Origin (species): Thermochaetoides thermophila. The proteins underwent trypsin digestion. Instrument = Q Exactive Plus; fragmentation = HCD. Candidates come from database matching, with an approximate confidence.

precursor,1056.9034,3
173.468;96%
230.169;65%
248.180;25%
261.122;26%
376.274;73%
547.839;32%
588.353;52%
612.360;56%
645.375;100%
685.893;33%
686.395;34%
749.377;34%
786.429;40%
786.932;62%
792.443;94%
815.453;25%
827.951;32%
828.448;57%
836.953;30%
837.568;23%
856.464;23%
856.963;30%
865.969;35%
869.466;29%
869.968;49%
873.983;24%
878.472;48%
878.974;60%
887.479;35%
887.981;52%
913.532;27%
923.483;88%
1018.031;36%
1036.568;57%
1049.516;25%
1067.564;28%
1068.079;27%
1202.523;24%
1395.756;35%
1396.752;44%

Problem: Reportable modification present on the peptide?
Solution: Yes, the peptide carries a TMT 6/10/11-plex tag on the N-terminus, a TMT 6/10/11-plex tag on K1 and a TMT 6/10/11-plex tag on K21.

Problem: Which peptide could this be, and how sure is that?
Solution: (+229.16)-K(+229.16)LHQEEFSNTTPYVIMFGPDK(+229.16) (0.99)

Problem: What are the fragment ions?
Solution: 230.17 intact tag; 261.12 internal PY; 376.27 y1; 547.84 b5^2; 588.35 y3; 612.36 b6^2; 645.38 y4; 685.89 b7^2; 686.40 b7^2 isotope; 786.43 b9^2; 786.93 b9^2 isotope; 792.44 y5; 827.95 b10-18^2; 828.45 b10-17^2; 836.95 b10^2; 837.57 b3; 878.47 b11-18^2; 878.97 b11-18^2 isotope; 887.48 b11^2; 887.98 b11^2 isotope; 923.48 y6; 1036.57 y7; 1395.76 y10; 1396.75 y10 isotope

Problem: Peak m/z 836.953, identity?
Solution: The ion b10^2 gives the peak at m/z 836.953; it corresponds to the first 10 residues (KLHQEEFSNT), charge 2+.